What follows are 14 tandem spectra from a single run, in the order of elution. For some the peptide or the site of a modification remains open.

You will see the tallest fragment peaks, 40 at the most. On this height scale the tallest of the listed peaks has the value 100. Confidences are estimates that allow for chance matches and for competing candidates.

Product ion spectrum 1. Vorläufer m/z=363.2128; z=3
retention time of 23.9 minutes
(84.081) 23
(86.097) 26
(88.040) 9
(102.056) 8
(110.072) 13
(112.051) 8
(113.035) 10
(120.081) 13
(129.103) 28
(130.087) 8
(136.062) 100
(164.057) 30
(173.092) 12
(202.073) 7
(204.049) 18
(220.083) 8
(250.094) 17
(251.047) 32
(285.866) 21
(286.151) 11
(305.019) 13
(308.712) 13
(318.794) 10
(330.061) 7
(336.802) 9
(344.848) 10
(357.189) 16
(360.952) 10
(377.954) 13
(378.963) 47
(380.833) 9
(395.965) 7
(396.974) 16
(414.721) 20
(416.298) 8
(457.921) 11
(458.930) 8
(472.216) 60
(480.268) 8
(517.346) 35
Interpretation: READVTRIK (very high, 99%)
From protein: Poly [ADP-ribose] polymerase tankyrase-2 (TNKS2, Q9H2K2)
Position in protein: 340-348
Residues whose order the peaks leave open: R1-E2, I8-K9
Peak annotations: imm. K-NH3 = 84.081, imm. L/I = 86.097, imm. D = 88.040, imm. E = 102.056, y1-H2O = 129.103, y1-NH3 = 130.087, b2 = 286.151, y5(2+) = 308.712, b3 = 357.189, b7(2+) = 414.721, y3 = 416.298, b4 = 472.216, y4 = 517.346

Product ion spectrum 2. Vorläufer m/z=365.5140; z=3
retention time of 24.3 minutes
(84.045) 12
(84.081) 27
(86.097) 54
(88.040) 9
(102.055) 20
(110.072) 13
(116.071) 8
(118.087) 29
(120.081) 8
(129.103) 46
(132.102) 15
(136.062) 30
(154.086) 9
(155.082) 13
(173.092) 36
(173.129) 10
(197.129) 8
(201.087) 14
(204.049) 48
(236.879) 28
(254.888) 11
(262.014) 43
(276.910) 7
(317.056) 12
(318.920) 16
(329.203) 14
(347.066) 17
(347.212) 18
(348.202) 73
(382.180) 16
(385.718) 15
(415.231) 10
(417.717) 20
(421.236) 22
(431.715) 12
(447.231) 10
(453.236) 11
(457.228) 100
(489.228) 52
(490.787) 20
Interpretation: REM(+15.99)SRSVDV (high, 90%)
From protein: Coatomer subunit epsilon (COPE, O14579)
Position in protein: 106-114
Residues whose order the peaks leave open: R1-S6
Peak annotations: imm. E-H2O = 84.045, imm. D = 88.040, imm. E = 102.055, y1 = 118.087, b6(2+) = 382.180, b7(2+) = 431.715, b8(2+) = 489.228

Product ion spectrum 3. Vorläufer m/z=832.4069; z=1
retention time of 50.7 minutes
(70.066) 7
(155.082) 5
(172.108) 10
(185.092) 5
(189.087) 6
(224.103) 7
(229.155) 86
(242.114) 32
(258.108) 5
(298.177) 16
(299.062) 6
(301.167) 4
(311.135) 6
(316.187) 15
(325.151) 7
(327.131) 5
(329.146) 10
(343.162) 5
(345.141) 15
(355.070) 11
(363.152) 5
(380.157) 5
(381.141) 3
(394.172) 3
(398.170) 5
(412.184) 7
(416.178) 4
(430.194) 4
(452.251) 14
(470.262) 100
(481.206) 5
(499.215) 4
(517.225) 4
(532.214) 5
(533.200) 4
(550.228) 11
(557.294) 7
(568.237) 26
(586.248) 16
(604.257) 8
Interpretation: TSSSPGSPL (low, 50%); alternatively TSSSPGSPI (low, 50%)
These differ only by I and L, which have the same mass.
Peak annotations for the first candidate: imm. P = 70.066, int PG = 155.082, int SP = 185.092, b2 = 189.087, int SPG-H2O = 224.103, y2 = 229.155, int SPG = 242.114, y3-H2O = 298.177, y3 = 316.187, int SSPG = 329.146, b4-H2O = 345.141, b4 = 363.152, y5-H2O = 452.251, y5 = 470.262, b6-H2O = 499.215, b6 = 517.225, y6 = 557.294, b7-H2O = 586.248, b7 = 604.257

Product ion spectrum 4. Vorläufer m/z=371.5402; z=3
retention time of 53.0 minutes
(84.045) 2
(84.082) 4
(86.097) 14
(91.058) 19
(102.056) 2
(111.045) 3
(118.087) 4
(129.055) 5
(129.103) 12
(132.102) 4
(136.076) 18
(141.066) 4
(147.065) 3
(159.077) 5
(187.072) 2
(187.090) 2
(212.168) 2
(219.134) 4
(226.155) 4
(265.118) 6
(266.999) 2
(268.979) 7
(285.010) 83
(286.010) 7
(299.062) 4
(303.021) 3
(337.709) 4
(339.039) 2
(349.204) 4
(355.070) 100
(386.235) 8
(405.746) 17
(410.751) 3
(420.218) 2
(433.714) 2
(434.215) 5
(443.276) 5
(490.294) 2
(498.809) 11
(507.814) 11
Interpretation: YEPKTFKSL (low, 55%); alternatively something else (low, 45%)
Peak annotations: imm. E-H2O = 84.045, imm. K-NH3 = 84.082, imm. L/I = 86.097, imm. E = 102.056, y1 = 132.102, imm. Y = 136.076, y2 = 219.134, a2 = 265.118, y7(2+) = 410.751

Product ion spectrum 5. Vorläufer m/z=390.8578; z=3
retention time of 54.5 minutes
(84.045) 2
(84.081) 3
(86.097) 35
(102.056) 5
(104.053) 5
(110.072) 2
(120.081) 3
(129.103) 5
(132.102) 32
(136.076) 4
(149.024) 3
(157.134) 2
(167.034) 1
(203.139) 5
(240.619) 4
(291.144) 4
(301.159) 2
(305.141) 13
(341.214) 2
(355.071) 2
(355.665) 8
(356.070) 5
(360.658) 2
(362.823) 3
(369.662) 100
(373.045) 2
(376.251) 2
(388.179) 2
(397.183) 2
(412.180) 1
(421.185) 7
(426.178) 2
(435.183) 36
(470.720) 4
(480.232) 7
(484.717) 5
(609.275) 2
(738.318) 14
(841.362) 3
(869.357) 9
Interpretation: REGHEEMVAL (very high, 99%)
Residues whose order the peaks leave open: R1-H4
Peak annotations: imm. E-H2O = 84.045, imm. L/I = 86.097, imm. E = 102.056, imm. M = 104.053, imm. H = 110.072, y1 = 132.102, y2 = 203.139, b4(2+) = 240.619, b5(2+) = 305.141, b6-H2O(2+) = 360.658, b6(2+) = 369.662, b7-H2O(2+) = 426.178, b7(2+) = 435.183, b4 = 480.232, b8(2+) = 484.717, b5 = 609.275, b6 = 738.318, a7 = 841.362, b7 = 869.357

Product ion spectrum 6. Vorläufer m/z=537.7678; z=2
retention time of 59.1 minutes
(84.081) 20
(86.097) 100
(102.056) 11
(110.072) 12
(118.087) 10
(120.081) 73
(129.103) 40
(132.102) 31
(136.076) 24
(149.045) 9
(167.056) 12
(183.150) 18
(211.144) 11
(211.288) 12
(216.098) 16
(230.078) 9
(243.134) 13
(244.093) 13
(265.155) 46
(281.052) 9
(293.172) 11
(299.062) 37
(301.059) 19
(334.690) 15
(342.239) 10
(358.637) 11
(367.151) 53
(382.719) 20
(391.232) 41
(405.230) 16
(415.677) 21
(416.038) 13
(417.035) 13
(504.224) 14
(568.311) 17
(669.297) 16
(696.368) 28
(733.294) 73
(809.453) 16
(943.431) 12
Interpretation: REAM(+15.99)NDPLL (very high, 98%)
From protein: ATP-dependent RNA helicase DHX15 (DHX15, O43143)
Position in protein: 243-251
Residues whose order the peaks leave open: R1-M4, N5-D6
Peak annotations: imm. L/I = 86.097, imm. E = 102.056, y1 = 132.102, y3 = 342.239, b6-NH3(2+) = 358.637, b6(2+) = 367.151, b7(2+) = 415.677, b4 = 504.224, b6-CH4SO = 669.297, b6 = 733.294, b8 = 943.431

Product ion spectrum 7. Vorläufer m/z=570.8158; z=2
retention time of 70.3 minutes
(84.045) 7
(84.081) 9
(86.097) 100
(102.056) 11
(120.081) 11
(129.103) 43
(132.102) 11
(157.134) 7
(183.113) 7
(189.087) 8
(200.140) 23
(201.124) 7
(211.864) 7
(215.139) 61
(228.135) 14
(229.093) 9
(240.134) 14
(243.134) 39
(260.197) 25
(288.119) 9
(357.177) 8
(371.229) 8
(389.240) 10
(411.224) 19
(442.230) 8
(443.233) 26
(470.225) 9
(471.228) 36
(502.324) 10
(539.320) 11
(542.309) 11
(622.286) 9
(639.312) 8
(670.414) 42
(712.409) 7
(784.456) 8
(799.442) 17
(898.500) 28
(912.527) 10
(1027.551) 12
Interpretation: LENNPALEKL (very high, 99%)
Residues whose order the peaks leave open: P5-A6
Peak annotations: imm. E-H2O = 84.045, imm. K-NH3 = 84.081, imm. L/I = 86.097, imm. E = 102.056, y1 = 132.102, a2 = 215.139, int NN = 229.093, b2 = 243.134, y2 = 260.197, b3 = 357.177, y3-H2O = 371.229, y3 = 389.240, int PALE = 411.224, y4 = 502.324, int PALEK = 539.320, b6-NH3 = 622.286, b6 = 639.312, y6 = 670.414, y7 = 784.456, y8 = 898.500, y9 = 1027.551

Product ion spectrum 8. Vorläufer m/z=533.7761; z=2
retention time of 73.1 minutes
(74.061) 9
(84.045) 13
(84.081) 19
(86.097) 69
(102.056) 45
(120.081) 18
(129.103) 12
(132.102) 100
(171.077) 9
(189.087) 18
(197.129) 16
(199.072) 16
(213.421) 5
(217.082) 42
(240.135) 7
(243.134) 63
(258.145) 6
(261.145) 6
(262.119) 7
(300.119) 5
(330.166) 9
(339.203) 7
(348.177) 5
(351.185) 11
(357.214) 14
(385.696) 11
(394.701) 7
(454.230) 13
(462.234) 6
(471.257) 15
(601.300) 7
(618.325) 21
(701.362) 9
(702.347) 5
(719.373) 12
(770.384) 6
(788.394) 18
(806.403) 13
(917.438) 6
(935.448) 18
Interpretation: KEVNFTSEL (very high, 99%)
From protein: Targeting protein for Xklp2 (TPX2, Q9ULW0)
Position in protein: 279-287
Residues whose order the peaks leave open: K1-E2
Peak annotations: imm. T = 74.061, imm. E-H2O = 84.045, imm. K-NH3 = 84.081, imm. L/I = 86.097, imm. E = 102.056, imm. F = 120.081, y1 = 132.102, int TS-H2O = 171.077, int TS = 189.087, int SE-H2O = 199.072, int SE = 217.082, b2-H2O = 240.135, y2-H2O = 243.134, b2 = 258.145, y2 = 261.145, int NF = 262.119, y3-H2O = 330.166, b3-H2O = 339.203, y3 = 348.177, b6-H2O(2+) = 351.185, b3 = 357.214, b7-H2O(2+) = 394.701, b4-NH3 = 454.230, int VNFT = 462.234, b4 = 471.257, b5-NH3 = 601.300, b5 = 618.325, b6-H2O = 701.362, b6-NH3 = 702.347, b6 = 719.373, b7-H2O = 788.394, b7 = 806.403, b8-H2O = 917.438, b8 = 935.448

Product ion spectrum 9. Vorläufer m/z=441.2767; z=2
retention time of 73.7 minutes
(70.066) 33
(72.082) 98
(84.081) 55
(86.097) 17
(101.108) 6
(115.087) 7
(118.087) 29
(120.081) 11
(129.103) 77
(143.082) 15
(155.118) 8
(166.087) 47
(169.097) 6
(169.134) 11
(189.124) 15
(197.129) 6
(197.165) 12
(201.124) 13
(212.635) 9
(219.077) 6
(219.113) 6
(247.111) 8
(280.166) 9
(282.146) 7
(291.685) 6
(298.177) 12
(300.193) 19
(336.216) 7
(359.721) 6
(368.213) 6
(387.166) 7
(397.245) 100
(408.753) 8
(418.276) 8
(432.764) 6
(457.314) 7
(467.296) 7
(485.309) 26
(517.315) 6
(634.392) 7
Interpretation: KEVKPPAL (moderate, 80%); alternatively something else (very low, 20%)
Peak annotations: imm. P = 70.066, imm. V = 72.082, imm. K-NH3 = 84.081, imm. L/I = 86.097, a1 = 101.108, int PA = 169.097, b5(2+) = 291.685, y3 = 300.193, y4 = 397.245, prec-NH3(2+) = 432.764, a4 = 457.314, b4-H2O = 467.296, b4 = 485.309

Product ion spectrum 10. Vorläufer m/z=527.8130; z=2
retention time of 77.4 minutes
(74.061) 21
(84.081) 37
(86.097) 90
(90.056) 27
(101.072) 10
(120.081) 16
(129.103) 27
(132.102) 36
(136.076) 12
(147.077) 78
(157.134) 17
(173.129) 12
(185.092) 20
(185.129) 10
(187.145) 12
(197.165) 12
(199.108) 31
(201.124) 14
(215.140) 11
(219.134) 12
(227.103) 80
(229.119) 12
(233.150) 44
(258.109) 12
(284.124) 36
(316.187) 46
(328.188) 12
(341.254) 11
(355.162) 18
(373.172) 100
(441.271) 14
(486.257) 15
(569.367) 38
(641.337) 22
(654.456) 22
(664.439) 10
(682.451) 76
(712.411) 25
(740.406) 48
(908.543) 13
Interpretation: KLVEVIPEGA (very high, 99%)
From protein: Threonylcarbamoyladenosine tRNA methylthiotransferase (CDKAL1, Q5VV42)
Position in protein: 277-286
Residues whose order the peaks leave open: K1-V3, E4-V5, P7-E8
Peak annotations: imm. K-NH3 = 84.081, imm. L/I = 86.097, y1 = 90.056, y2 = 147.077, int PE-CO = 199.108, int VE-CO = 201.124, int PE = 227.103, int VE = 229.119, y3-H2O = 258.109, int PEG = 284.124, int VEV = 328.188, b3 = 341.254, y4-H2O = 355.162, y4 = 373.172, int LVEV = 441.271, y5 = 486.257, b5 = 569.367, a6 = 654.456, b6-H2O = 664.439, b6 = 682.451, b8 = 908.543

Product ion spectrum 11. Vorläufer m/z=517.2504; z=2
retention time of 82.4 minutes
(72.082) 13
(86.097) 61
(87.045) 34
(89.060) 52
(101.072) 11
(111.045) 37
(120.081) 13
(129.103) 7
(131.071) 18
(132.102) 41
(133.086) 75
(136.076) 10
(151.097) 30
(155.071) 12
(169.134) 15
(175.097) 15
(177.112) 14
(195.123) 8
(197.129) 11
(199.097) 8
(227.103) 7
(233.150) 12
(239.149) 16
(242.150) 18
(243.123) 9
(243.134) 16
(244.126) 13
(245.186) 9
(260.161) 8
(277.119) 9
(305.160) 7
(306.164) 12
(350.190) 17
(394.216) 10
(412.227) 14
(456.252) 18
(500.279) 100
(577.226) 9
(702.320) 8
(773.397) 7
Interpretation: GEQM(+15.99)TPELL (low, 50%); alternatively KDFYGYQI (very low, 15%); alternatively something else (very low, 35%)
Different peptides fit this precursor.
Peak annotations for the first candidate: imm. L/I = 86.097, imm. Q = 101.072, y1 = 132.102, y2 = 245.186

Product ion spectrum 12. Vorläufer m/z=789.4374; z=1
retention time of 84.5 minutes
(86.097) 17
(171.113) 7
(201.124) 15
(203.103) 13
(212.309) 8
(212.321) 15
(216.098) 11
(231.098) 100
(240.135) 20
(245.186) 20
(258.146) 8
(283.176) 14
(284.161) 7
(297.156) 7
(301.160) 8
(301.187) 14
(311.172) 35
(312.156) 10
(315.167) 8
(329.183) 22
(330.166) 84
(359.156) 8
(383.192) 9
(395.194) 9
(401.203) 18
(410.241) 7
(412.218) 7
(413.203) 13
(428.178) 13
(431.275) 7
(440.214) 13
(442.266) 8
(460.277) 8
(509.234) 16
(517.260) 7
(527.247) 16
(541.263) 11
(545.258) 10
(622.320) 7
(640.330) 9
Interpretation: TEVAGSLL (very high, 98%)
From protein: Transcriptional regulator QRICH1 (QRICH1, Q2TAL8)
Position in protein: 67-74
Residues whose order the peaks leave open: T1-E2, G5-S6
Peak annotations: imm. L/I = 86.097, int VA = 171.113, int SL = 201.124, a2 = 203.103, int AGS = 216.098, b2 = 231.098, int GSL-H2O = 240.135, y2 = 245.186, int GSL = 258.146, int VAGS = 315.167, int AGSL = 329.183, b3 = 330.166, b4-H2O = 383.192, b4 = 401.203, b5-H2O = 440.214, y5-H2O = 442.266, y5 = 460.277, a6 = 517.260, b6-H2O = 527.247, b6 = 545.258, b7-H2O = 640.330

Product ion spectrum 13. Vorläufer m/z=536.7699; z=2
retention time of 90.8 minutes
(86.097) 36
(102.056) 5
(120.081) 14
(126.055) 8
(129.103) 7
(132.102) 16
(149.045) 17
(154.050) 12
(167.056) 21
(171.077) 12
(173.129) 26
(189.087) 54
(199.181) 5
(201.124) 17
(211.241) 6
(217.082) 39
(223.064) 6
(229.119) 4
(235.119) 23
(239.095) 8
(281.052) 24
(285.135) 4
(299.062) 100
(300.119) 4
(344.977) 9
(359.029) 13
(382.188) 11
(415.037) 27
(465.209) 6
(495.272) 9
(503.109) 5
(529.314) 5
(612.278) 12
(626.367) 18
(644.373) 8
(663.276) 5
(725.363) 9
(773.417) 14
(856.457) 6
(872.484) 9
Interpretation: SETEPHFIL (very high, 99%)
From protein: Methylcytosine dioxygenase TET1 (TET1, Q8NFU7)
Position in protein: 1814-1822
Residues whose order the peaks leave open: S1-E2, T3-E4, H6-I8
Peak annotations: imm. L/I = 86.097, imm. E = 102.056, imm. F = 120.081, y1 = 132.102, a2 = 189.087, b2 = 217.082, b3-H2O = 300.119, int PHF = 382.188, int TEPH = 465.209, int PHFI = 495.272, y4 = 529.314, y5 = 626.367, b6-H2O = 663.276, y7 = 856.457

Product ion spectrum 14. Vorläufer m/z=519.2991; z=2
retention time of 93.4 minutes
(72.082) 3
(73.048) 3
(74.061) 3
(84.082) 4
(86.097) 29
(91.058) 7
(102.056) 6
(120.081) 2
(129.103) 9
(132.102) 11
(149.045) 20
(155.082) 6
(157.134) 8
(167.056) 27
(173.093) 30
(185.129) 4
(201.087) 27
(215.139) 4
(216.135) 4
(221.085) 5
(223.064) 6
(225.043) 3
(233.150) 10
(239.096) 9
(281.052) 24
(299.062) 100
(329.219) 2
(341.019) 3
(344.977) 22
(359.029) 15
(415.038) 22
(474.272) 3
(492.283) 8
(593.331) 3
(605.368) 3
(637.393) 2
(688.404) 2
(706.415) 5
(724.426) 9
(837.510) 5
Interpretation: AEISKYLTL (very high, 99%)
From protein: ADP-ribosylation factor-like protein 5B (ARL5B, Q96KC2)
Position in protein: 136-144
Residues whose order the peaks leave open: A1-E2, K5-L7
Peak annotations: imm. T = 74.061, imm. K-NH3 = 84.082, imm. L/I = 86.097, imm. E = 102.056, y1 = 132.102, a2 = 173.093, b2 = 201.087, y2-H2O = 215.139, y2 = 233.150, int ISK = 329.219, int ISKY = 492.283, y5 = 637.393, y6-H2O = 706.415, y6 = 724.426, y7 = 837.510

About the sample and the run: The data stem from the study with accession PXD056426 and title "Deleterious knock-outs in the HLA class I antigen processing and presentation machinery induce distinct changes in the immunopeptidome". Sample species: Homo sapiens. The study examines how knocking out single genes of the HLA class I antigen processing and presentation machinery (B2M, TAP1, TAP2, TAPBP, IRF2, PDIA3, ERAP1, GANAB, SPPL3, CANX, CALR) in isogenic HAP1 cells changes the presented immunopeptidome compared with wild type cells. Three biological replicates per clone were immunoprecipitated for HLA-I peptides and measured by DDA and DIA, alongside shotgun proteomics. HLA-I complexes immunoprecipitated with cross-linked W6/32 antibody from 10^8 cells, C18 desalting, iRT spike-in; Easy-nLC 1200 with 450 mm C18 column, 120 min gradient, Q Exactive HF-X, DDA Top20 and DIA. Conditions of this sample: strain: HAP1; material: cultured cells; extract: HLA class I immunopeptides (W6/32 immunoprecipitation). No digest: the peptides were measured without adding a protease. Fragment ions were generated by HCD.